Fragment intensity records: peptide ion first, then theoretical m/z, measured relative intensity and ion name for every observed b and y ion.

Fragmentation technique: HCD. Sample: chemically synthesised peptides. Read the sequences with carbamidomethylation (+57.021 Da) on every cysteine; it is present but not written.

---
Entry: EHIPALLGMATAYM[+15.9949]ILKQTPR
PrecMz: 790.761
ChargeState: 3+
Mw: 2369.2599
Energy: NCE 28
m_z: [175.119, 267.109, 272.172, 373.219, 380.193, 501.278, 583.324, 629.373, 661.367, 742.457, 798.915, 855.458, 912.000, 947.518, 996.044, 999.531, 1052.587, 1098.581, 1165.640, 1236.677, 1337.725]
rel_int: [3, 48, 3, 1, 60, 4, 3, 3, 1, 1, 7, 7, 4, 4, 100, 8, 13, 3, 1, 4, 2]
assignment: ["y1", "b2", "y2", "y3", "b3", "y4", "y9(2+)", "y5", "b6", "y6", "y14(2+)", "y15(2+)", "y16(2+)", "y17(2+)", "y18(2+)", "b18(2+)", "y19(2+)", "b20(2+)", "y9", "y10", "y11"]

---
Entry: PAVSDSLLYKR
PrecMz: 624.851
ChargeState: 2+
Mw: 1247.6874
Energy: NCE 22
m_z: [169.097, 175.119, 268.166, 303.214, 355.198, 466.277, 470.225, 491.272, 540.806, 557.257, 576.325, 579.361, 670.341, 692.445, 779.477, 783.425, 894.504, 946.488, 981.536, 1074.583, 1080.605, 1151.642]
rel_int: [94, 28, 64, 14, 17, 24, 48, 5, 88, 5, 53, 22, 10, 13, 53, 10, 25, 6, 100, 10, 61, 18]
assignment: ["b2", "y1", "b3", "y2", "b4", "y3", "b5", "y8(2+)", "y9(2+)", "b6", "y10(2+)", "y4", "b7", "y5", "y6", "b8", "y7", "b9", "y8", "b10", "y9", "y10"]

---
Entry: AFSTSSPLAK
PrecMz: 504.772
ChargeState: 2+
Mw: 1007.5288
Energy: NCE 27
m_z: [147.113, 218.150, 219.113, 306.145, 395.719, 428.287, 469.253, 515.319, 602.351, 703.398, 790.430, 937.499]
rel_int: [2, 2, 32, 6, 1, 8, 3, 6, 21, 21, 100, 2]
assignment: ["y1", "y2", "b2", "b3", "y8(2+)", "y4", "y9(2+)", "y5", "y6", "y7", "y8", "y9"]

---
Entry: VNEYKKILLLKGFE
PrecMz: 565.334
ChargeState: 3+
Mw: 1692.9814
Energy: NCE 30
m_z: [148.060, 214.119, 295.129, 343.161, 352.150, 353.710, 410.252, 438.253, 480.245, 494.795, 530.842, 593.329, 594.889, 676.421, 706.413, 740.942, 762.414, 773.971, 797.964, 819.497, 875.499, 932.582, 1060.677]
rel_int: [22, 46, 6, 14, 4, 4, 4, 16, 42, 10, 6, 58, 10, 26, 60, 50, 16, 12, 100, 34, 10, 8, 10]
assignment: ["y1", "b2", "y2", "b3", "y3", "y6(2+)", "y7(2+)", "b7(2+)", "y4", "b8(2+)", "y9(2+)", "y5", "y10(2+)", "y11(2+)", "y6", "y12(2+)", "b6", "b13(2+)", "y13(2+)", "y7", "b7", "y8", "y9"]